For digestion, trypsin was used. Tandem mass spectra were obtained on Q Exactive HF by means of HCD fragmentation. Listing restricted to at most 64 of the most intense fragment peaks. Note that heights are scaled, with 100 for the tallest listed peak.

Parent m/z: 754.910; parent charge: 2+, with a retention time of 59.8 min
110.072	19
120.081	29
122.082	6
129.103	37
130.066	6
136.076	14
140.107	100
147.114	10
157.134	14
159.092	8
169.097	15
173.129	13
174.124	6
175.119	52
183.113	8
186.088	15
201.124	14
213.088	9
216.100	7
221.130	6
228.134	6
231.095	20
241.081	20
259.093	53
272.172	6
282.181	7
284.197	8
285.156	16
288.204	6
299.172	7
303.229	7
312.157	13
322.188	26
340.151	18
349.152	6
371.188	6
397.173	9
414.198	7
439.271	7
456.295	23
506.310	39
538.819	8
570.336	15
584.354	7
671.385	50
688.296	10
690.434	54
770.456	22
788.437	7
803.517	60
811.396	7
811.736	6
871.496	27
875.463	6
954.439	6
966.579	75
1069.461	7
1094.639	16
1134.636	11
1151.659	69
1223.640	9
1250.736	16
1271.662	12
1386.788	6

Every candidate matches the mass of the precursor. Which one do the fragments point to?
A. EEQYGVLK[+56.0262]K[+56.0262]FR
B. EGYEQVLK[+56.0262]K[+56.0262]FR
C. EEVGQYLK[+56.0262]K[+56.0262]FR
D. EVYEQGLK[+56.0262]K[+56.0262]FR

Option C. Matched b and y ions by option: 7 for A, 5 for B, 10 for C and 5 for D.

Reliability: 0.90
Fragment ions:
imm(F): 120.08
imm(Y): 136.08
y(1)+: 175.12
GQ internal: 186.09
a(2)+: 231.10
b(2)-H2O+: 241.08
b(2)+: 259.09
VGQ internal: 285.16
y(2)+: 322.19
b(3)-H2O+: 340.15
GQY internal: 349.15
b(4)-H2O+: 397.17
EVGQ internal: 414.20
y(3)+: 506.31
b(6)-H2O+: 688.30
y(4)+: 690.43
y(5)+: 803.52
y(6)+: 966.58
y(7)+: 1094.64
y(8)-NH3+: 1134.64
y(8)+: 1151.66
y(9)+: 1250.74